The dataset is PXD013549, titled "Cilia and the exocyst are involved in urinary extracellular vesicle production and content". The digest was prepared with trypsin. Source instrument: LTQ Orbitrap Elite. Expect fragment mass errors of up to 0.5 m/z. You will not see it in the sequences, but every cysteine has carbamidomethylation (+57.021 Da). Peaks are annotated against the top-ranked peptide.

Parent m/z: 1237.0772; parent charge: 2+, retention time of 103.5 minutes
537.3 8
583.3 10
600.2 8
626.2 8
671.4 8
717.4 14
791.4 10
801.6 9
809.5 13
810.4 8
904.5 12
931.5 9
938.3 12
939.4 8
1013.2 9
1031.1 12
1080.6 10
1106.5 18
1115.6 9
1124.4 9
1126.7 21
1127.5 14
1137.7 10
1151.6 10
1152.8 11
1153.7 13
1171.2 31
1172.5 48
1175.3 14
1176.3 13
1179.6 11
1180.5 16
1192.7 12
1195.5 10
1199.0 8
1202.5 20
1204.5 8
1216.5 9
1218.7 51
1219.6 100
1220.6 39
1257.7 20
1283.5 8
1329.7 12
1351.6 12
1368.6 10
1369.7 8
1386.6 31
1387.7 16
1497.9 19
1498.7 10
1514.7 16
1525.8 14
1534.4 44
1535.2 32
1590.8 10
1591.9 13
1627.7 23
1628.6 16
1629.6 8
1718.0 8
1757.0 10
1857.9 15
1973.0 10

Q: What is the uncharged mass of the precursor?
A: 2472.140 Da; that is (m/z − 1.00728) times 2.

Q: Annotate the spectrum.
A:
m/z 537.3: y4
m/z 717.4: b7
m/z 791.4: y7-H2O
m/z 809.5: y7
m/z 810.4: y7 iso1
m/z 931.5: a9
m/z 938.3: y8
m/z 939.4: y8 iso1
m/z 1115.6: y20++
m/z 1126.7: y10
m/z 1127.5: y10 iso1
m/z 1179.6: y21++
m/z 1216.5: b11
m/z 1257.7: y11
m/z 1329.7: b12-H2O
m/z 1368.6: y12-H2O
m/z 1386.6: y12
m/z 1387.7: y12 iso1
m/z 1514.7: y13
m/z 1627.7: y14
m/z 1628.6: y14 iso1
m/z 1757.0: y15
m/z 1857.9: y16
m/z 1973.0: y17

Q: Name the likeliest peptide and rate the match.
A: DQAVSDTELQEMSTEGSKYINK, firm, 99%

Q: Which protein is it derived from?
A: Clusterin (CLU, P25473), residues 23 to 44.

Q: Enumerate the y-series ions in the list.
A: y4, y7, y8, y10, y11, y12, y13, y14, y15, y16, y17, y20 and y21.

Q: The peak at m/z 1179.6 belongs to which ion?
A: m/z 1179.6 is labelled y21++, which refers to the last 21 residues (QAVSDTELQEMSTEGSKYINK), charge 2+.

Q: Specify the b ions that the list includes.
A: b7 and b11.